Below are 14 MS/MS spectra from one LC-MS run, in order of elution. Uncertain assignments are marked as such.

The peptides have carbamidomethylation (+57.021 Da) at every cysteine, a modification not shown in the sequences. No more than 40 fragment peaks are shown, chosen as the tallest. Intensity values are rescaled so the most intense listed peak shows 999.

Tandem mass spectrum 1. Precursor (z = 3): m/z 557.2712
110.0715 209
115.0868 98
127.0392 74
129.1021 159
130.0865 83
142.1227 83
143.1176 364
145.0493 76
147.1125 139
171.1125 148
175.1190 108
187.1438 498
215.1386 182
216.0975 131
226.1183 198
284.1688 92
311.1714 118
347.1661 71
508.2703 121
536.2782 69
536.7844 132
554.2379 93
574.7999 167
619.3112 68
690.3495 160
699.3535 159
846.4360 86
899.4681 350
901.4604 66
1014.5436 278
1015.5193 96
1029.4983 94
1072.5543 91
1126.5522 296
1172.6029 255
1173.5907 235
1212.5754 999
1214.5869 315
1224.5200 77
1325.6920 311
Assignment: ITNEPPTGMM(ox)ANIHK
Confidence in the match: weak, 45%
Competing matches: ITNEPPTGM(ox)MANIHK (weak, 45%)
Source protein: Male fertility factor kl5 (kl-5, Q5LJN5); Observed mass: 1668.792 Da
Marked peaks (best match): [(110.0715, "imm(H)"), (129.1021, "y1-H2O+"), (130.0865, "y1-NH3+"), (147.1125, "y1+"), (187.1438, "a2+"), (215.1386, "b2+"), (284.1688, "y2+"), (311.1714, "b3-H2O+"), (1212.5754, "y11+")]

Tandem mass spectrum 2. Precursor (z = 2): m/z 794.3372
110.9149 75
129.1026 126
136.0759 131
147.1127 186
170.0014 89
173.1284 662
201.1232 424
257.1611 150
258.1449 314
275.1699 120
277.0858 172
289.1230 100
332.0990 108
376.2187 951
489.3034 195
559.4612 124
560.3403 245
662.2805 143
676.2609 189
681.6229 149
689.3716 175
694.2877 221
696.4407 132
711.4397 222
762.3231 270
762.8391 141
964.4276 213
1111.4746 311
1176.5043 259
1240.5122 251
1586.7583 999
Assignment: SLM(ox)EM(ox)DCEALTQK
Confidence in the match: very strong, 99%
Competing matches: none found
Mods: oxidation on M3 and oxidation on M5; Chemical formula: C62H106N16O26S3; Mass error: -1.8 ppm; Intensity explained: 57%; Observed mass: 1586.660 Da; Order taken from the database: S1-L2, M5-E8
Marked peaks: [(129.1026, "y1-H2O+"), (147.1127, "y1+"), (173.1284, "a2+"), (201.1232, "b2+"), (257.1611, "y2-H2O+"), (258.1449, "y2-NH3+"), (275.1699, "y2+"), (277.0858, "internal M(ox)E"), (376.2187, "y3+"), (489.3034, "y4+"), (560.3403, "y5+"), (662.2805, "y11-CH4SO++"), (694.2877, "y11++"), (1111.4746, "y9+"), (1240.5122, "y10+")]

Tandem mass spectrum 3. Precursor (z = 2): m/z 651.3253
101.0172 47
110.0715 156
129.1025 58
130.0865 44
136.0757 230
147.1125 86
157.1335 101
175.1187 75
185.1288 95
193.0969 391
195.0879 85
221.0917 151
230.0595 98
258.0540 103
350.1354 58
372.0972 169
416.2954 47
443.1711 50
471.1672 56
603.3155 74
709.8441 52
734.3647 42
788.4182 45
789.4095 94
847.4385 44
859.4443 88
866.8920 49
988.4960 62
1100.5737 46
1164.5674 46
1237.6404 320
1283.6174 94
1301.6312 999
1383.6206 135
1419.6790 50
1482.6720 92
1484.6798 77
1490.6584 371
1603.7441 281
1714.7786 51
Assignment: HGLM(ox)LMGPTGSGK
Confidence in the match: strong, 90%
Competing matches: none found
Mods: oxidation on M4; Chemical formula: C54H92N16O17S2; Mass error: +7.1 ppm; Intensity explained: 34%; Source protein: Male fertility factor kl3 (kl-3, A8Y5B7); Observed mass: 1300.636 Da; Order taken from the database: L3-M4, G7-G12
Marked peaks: [(110.0715, "imm(H)"), (129.1025, "y1-H2O+"), (130.0865, "y1-NH3+"), (147.1125, "y1+"), (195.0879, "b2+"), (603.3155, "y7+"), (734.3647, "y8+"), (789.4095, "b8-CH4SO+"), (847.4385, "y9+"), (1100.5737, "y12-CH4SO+"), (1164.5674, "y12+"), (1301.6312, "parent+")]

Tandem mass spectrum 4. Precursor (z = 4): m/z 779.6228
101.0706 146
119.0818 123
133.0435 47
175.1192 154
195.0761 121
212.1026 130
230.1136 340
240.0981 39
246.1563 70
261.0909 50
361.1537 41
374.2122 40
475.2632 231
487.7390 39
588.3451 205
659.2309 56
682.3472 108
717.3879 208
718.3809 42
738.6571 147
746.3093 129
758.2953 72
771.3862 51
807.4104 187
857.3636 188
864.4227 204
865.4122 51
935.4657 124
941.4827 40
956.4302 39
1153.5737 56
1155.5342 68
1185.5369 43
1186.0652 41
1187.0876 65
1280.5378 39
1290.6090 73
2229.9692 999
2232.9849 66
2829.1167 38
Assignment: TQMEQQPNVDVRPQLAQCQM(ox)ELTQAR
Confidence in the match: strong, 90%
Competing matches: none found
Mods: oxidation on M20; Chemical formula: C126H211N41O45S3; Mass error: -0.8 ppm; Intensity explained: 40%; Observed mass: 3114.462 Da; Order taken from the database: T1-Q2, E4-Q6, P7-Q19
Marked peaks: [(101.0706, "imm(Q)"), (133.0435, "imm(C(cam))"), (175.1192, "y1+"), (212.1026, "b2-H2O+"), (230.1136, "b2+"), (246.1563, "y2+"), (361.1537, "b3+"), (374.2122, "y3+"), (475.2632, "y4+"), (487.7390, "y8-H2O++"), (588.3451, "y5+"), (717.3879, "y6+"), (746.3093, "b6+"), (864.4227, "y7+")]

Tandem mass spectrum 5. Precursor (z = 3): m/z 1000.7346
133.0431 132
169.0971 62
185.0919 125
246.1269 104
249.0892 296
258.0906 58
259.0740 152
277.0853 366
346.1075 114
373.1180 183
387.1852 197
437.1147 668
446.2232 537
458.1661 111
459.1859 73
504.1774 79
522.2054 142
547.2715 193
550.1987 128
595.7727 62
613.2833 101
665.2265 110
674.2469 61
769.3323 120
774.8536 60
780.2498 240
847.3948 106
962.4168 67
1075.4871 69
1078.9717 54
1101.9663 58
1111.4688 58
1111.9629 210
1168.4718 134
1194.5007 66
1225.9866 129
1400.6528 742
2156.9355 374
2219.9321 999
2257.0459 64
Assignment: M(ox)ECIDDPCAESEM(ox)PLDLDHYTPSDK
Confidence in the match: very strong, 99%
Competing matches: none found
Mods: oxidation on M1 and oxidation on M13; Chemical formula: C122H186N30O50S4; Mass error: +0.1 ppm; Intensity explained: 70%; Source protein: AT13777p (Dmel\CG12861, Q8T465); Observed mass: 2999.182 Da; Order taken from the database: M1-E2, P7-M13, P14-L15, H19-Y20, P22-K25
Marked peaks: [(133.0431, "imm(C(cam))"), (185.0919, "internal PS"), (249.0892, "a2+"), (258.0906, "internal PC"), (259.0740, "b2-H2O+"), (277.0853, "b2+"), (373.1180, "b3-CH4SO+"), (437.1147, "b3+"), (446.2232, "y4+"), (458.1661, "internal PCAE"), (504.1774, "internal CIDD"), (522.2054, "a4+"), (547.2715, "y5+"), (550.1987, "b4+"), (595.7727, "y10++"), (665.2265, "b5+"), (674.2469, "internal PCAESE"), (780.2498, "b6+"), (847.3948, "y7+"), (962.4168, "y8+"), (1075.4871, "y9+"), (1101.9663, "y19-H2O++"), (1168.4718, "y20++"), (1225.9866, "y21++"), (1400.6528, "y12+"), (2156.9355, "y19-CH4SO+")]

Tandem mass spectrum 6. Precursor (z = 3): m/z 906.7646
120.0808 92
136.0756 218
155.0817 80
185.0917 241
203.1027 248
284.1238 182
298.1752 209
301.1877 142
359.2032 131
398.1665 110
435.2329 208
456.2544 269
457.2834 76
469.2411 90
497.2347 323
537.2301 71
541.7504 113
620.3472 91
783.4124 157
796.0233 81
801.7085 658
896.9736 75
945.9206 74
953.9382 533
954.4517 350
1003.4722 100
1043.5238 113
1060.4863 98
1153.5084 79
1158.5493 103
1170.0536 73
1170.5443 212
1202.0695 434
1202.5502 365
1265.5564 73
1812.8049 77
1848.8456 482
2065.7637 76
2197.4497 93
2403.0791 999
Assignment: TTIPGENVGPGPNYYDLM(ox)YYRPGK
Confidence in the match: very strong, 99%
Competing matches: none found
Mods: oxidation on M18; Chemical formula: C123H180N30O38S; Mass error: -2.8 ppm; Intensity explained: 56%; Source protein: AT18965p (bs30h03.y1, Q9VCJ6); Observed mass: 2717.272 Da; Order taken from the database: G5-E6, G9-Y15, L17-M18, P22-K24
Marked peaks: [(136.0756, "imm(Y)"), (155.0817, "internal PG"), (185.0917, "b2-H2O+"), (203.1027, "b2+"), (284.1238, "internal PGE"), (298.1752, "b3-H2O+"), (301.1877, "y3+"), (398.1665, "internal PGEN"), (457.2834, "y4+"), (497.2347, "internal PGENV"), (620.3472, "y5+"), (783.4124, "y6+"), (953.9382, "y16++"), (1003.4722, "y17++"), (1043.5238, "y8+"), (1060.4863, "y18++"), (1153.5084, "y20++"), (1158.5493, "y9+"), (1170.0536, "y21-CH4SO++"), (1202.0695, "y21++"), (2403.0791, "y21+")]

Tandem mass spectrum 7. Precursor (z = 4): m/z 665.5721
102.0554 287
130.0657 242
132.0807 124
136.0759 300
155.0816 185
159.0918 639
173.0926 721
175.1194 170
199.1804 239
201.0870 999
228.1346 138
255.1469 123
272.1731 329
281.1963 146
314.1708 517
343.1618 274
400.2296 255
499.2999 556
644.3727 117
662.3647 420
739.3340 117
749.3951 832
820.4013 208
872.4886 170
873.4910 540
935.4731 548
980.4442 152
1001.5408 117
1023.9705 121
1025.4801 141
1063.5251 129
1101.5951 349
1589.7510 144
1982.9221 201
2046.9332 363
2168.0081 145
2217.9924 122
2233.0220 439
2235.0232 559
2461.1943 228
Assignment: AELLWAQEEHKNM(ox)GAWSYVQPR
Confidence in the match: very strong, 99%
Competing matches: none found
Mods: oxidation on M13; Chemical formula: C119H175N33O35S; Mass error: -2.1 ppm; Intensity explained: 66%; Observed mass: 2658.259 Da; Order taken from the database: A1-E2, A6-E9, H10-M13, G14-A15
Marked peaks: [(102.0554, "imm(E)"), (136.0759, "imm(Y)"), (159.0918, "imm(W)"), (173.0926, "a2+"), (175.1194, "y1+"), (201.0870, "b2+"), (228.1346, "internal VQ"), (255.1469, "y2-NH3+"), (272.1731, "y2+"), (314.1708, "b3+"), (400.2296, "y3+"), (499.2999, "y4+"), (662.3647, "y5+"), (749.3951, "y6+"), (820.4013, "y20+++"), (935.4731, "y7+"), (1023.9705, "y17++"), (1063.5251, "y9+"), (1589.7510, "y13+"), (2046.9332, "y17+"), (2233.0220, "y18+")]

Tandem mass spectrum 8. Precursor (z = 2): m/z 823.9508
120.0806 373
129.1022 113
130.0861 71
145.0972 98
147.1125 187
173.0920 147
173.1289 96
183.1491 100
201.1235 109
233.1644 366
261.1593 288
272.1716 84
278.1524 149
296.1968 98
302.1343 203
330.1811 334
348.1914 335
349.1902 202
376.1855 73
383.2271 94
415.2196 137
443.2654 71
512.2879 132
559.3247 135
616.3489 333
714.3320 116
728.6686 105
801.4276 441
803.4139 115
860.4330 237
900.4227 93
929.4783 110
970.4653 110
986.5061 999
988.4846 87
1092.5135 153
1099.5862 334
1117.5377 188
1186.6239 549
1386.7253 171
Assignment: LFSLSLGQGQGPIAMK
Confidence in the match: very strong, 99%
Competing matches: none found
Mods: none; Chemical formula: C74H123N19O21S; Mass error: +0.5 ppm; Intensity explained: 69%; Source protein: Dynein axonemal heavy chain 7 (Dhc36C, A0A6H2EJG3); Observed mass: 1645.887 Da; Order taken from the database: L1-F2, G9-Q10, P12-I13
Marked peaks: [(120.0806, "imm(F)"), (129.1022, "y1-H2O+"), (130.0861, "y1-NH3+"), (147.1125, "y1+"), (173.1289, "internal SL-CO"), (201.1235, "internal SL"), (233.1644, "a2+"), (261.1593, "b2+"), (278.1524, "y2+"), (330.1811, "b3-H2O+"), (348.1914, "b3+"), (349.1902, "y3+"), (443.2654, "b4-H2O+"), (559.3247, "y5+"), (616.3489, "y6+"), (801.4276, "y8+"), (929.4783, "y9+"), (986.5061, "y10+"), (1099.5862, "y11+"), (1186.6239, "y12+")]

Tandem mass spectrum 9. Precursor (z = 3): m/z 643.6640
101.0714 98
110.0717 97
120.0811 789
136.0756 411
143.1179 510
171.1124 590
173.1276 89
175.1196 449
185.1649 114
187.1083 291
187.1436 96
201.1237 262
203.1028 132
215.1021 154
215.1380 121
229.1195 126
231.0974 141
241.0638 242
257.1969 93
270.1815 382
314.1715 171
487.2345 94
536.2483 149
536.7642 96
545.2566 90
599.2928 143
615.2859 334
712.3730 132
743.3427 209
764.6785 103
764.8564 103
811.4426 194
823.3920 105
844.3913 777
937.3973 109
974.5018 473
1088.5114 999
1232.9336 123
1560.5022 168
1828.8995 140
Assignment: AVVITELDPFTQNYYR
Confidence in the match: strong, 90%
Competing matches: none found
Mods: none; Chemical formula: C89H133N21O27; Mass error: +1.1 ppm; Intensity explained: 68%; Observed mass: 1927.970 Da; Order taken from the database: A1-V2, I4-D8, P9-F10, N13-Y15
Marked peaks: [(101.0714, "imm(Q)"), (120.0811, "imm(F)"), (136.0756, "imm(Y)"), (143.1179, "a2+"), (171.1124, "b2+"), (175.1196, "y1+"), (187.1436, "internal IT-CO"), (201.1237, "internal LD-CO"), (203.1028, "internal TE-CO"), (215.1380, "internal IT"), (229.1195, "internal LD"), (231.0974, "internal TE"), (270.1815, "b3+"), (487.2345, "y7-H2O++"), (536.2483, "y8-NH3++"), (615.2859, "y4+"), (743.3427, "y5+"), (764.8564, "y12-H2O++"), (844.3913, "y6+"), (1088.5114, "y8+")]

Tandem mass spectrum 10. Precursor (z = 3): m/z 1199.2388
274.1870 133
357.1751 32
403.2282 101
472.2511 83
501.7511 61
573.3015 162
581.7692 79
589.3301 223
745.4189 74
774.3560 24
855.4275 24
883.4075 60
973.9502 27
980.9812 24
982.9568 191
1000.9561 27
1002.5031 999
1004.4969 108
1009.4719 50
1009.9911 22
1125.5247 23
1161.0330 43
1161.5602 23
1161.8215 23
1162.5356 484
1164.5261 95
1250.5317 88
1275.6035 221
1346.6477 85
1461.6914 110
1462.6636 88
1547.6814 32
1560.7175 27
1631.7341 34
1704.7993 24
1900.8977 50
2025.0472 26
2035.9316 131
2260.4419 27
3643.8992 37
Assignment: RLSDTPANM(ox)M(ox)TPSIFAQAAVDALCPCGVSVEVR
Confidence in the match: very strong, 99%
Competing matches: none found
Mods: oxidation on M9 and oxidation on M10; Chemical formula: C150H247N43O51S4; Mass error: +0.2 ppm; Intensity explained: 85%; Source protein: Cytosol aminopeptidase (loopin-1, Q7K2S9); Observed mass: 3594.695 Da; Order taken from the database: R1-D4, P6-N8, M9-T11, P12-I14, F15-A16, Q17-A18, P25-C26, G27-V28, V32-R33
Marked peaks: [(274.1870, "y2+"), (357.1751, "internal AAVD"), (403.2282, "y3+"), (472.2511, "b4+"), (501.7511, "y9++"), (573.3015, "b5+"), (581.7692, "y10++"), (589.3301, "y5+"), (745.4189, "y7+"), (774.3560, "b14++"), (855.4275, "b8+"), (883.4075, "b16++"), (973.9502, "b18-H2O++"), (982.9568, "b18++"), (1002.5031, "y9+"), (1009.4719, "b19-H2O++"), (1125.5247, "b21++"), (1161.0330, "b22++"), (1162.5356, "y10+"), (1250.5317, "b11+"), (1275.6035, "y11+"), (1346.6477, "y12+"), (1461.6914, "y13+"), (1547.6814, "b29++"), (1560.7175, "y14+"), (2035.9316, "b19+")]

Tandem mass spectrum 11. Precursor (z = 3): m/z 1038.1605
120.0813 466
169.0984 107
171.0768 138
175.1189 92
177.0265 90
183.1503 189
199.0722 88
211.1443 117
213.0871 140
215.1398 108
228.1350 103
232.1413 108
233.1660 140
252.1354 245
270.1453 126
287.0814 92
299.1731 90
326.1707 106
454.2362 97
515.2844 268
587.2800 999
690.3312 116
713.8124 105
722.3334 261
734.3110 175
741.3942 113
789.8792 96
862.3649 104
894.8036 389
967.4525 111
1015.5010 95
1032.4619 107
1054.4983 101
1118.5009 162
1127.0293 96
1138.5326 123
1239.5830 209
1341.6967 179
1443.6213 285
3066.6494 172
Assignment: VQATWM(ox)YLEPIFSSPDIQQQM(ox)PEEGR
Confidence in the match: strong, 90%
Competing matches: none found
Mods: oxidation on M6 and oxidation on M21; Chemical formula: C137H206N34O45S2; Mass error: +9.0 ppm; Intensity explained: 53%; Source protein: Dynein axonemal heavy chain 7 (Dhc36C, A0A6H2EJG3); Observed mass: 3111.460 Da; Order taken from the database: V1-Q2, T4-E9, P10-S14, P15-I17, P22-E24
Marked peaks: [(120.0813, "imm(F)"), (175.1189, "y1+"), (183.1503, "internal PI-CO"), (211.1443, "internal PI"), (213.0871, "internal PD"), (228.1350, "b2+"), (232.1413, "y2+"), (299.1731, "b3+"), (326.1707, "internal PDI"), (587.2800, "y5+"), (690.3312, "y12-CH4SO++"), (713.8124, "y12-NH3++"), (722.3334, "y12++"), (734.3110, "y6+"), (862.3649, "y7+"), (1032.4619, "parent-NH3+++"), (1054.4983, "y9-CH4SO+"), (1118.5009, "y9+"), (1138.5326, "b9+")]

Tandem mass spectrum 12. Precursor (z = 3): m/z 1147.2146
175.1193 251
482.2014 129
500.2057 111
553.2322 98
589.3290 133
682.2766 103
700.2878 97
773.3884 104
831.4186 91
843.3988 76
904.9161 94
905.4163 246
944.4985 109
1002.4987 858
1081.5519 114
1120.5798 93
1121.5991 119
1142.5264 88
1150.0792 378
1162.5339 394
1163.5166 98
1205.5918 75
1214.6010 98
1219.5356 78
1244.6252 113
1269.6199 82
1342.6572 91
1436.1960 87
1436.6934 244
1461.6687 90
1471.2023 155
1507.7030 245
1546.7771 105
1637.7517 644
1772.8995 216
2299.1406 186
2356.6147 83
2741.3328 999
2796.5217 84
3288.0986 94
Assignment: LSDTPANM(ox)M(ox)TPSIFAQAAVDALCPCGVSVEVR
Confidence in the match: weak, 60%
Competing matches: none found
Observed mass: 3438.622 Da
Marked peaks: [(175.1193, "y1+"), (589.3290, "y5+"), (843.3988, "y16-NH3++"), (1002.4987, "y9+"), (1081.5519, "y20++"), (1162.5339, "y10+"), (1461.6687, "y13+")]
Probable second peptide in the scan: GAGGGEAAEGEQQGGDVVVNLGMIYHLEEDALVR, charge 3, m/z 1147.55; its peaks: b7+ 500.2057, b9+ 700.2878, y7+ 831.4186, y8+ 944.4985, y10+ 1244.6252, y15+ 1772.8995

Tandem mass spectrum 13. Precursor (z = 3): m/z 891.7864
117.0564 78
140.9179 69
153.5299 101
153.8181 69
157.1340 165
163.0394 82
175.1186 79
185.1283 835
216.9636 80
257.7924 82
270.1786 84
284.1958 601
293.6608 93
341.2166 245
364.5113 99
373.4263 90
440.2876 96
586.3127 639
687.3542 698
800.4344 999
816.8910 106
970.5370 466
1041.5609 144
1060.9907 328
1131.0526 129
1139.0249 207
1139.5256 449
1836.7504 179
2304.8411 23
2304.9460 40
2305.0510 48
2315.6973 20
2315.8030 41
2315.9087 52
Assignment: ALVIGVYADEEDKNDAGILTPAGWR
Confidence in the match: strong, 90%
Competing matches: none found
Mods: none; Chemical formula: C119H185N31O39; Mass error: -2.7 ppm; Intensity explained: 76%; Source protein: Cytosol aminopeptidase (S-Lap1, Q9VSM6); Observed mass: 2672.337 Da; Order taken from the database: A1-L2, G5-V6, Y7-D15, G17-I18, P21-W24
Marked peaks: [(157.1340, "a2+"), (175.1186, "y1+"), (185.1283, "b2+"), (270.1786, "internal VIG"), (284.1958, "b3+"), (293.6608, "y5++"), (586.3127, "y5+"), (687.3542, "y6+"), (800.4344, "y7+"), (816.8910, "b15++"), (970.5370, "y9+"), (1060.9907, "y19++"), (1139.0249, "y21++"), (1139.5256, "y21++ isotope")]

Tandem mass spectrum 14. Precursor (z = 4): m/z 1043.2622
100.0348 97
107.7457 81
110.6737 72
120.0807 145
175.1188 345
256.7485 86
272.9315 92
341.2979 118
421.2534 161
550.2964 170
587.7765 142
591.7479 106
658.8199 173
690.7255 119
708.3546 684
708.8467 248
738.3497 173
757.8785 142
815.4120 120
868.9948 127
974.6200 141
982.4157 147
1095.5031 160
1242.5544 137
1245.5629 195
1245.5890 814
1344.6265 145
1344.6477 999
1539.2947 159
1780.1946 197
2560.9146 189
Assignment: VFHNIDTEFAAVAVVGVGLEGIGFNELEM(ox)LDEGMEFVR
Confidence in the match: strong, 90%
Competing matches: none found
Mods: oxidation on M29; Chemical formula: C187H285N45O59S2; Mass error: +1.7 ppm; Intensity explained: 63%; Source protein: Cytosol aminopeptidase (S-Lap7, Q500X4); Observed mass: 4169.020 Da; Order taken from the database: V1-A10, V15-E28, D31-E32, G33-M34, F36-V37
Marked peaks: [(120.0807, "imm(F)"), (175.1188, "y1+"), (421.2534, "y3+"), (550.2964, "y4+"), (587.7765, "b10++"), (708.3546, "b13++"), (738.3497, "y6+"), (757.8785, "b14++"), (982.4157, "y8+"), (1095.5031, "y9+"), (1242.5544, "y10+"), (1245.5890, "b11+"), (1344.6477, "b12+")]

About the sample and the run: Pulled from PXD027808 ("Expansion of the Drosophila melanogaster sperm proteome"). Species of origin: Drosophila melanogaster. Sperm in LDS buffer with reducing agent, 1D SDS-PAGE, in-gel trypsin digestion; nano C18 EASY-spray column, 120 min acetonitrile gradient; Q Exactive, data-dependent Top 20 MS/MS. Sample conditions: strain: w1118; material: sperm from seminal vesicles; time: 7 days old; medium: cornmeal medium. Proteins were cut into peptides with trypsin. Tandem mass spectra were obtained on Q Exactive.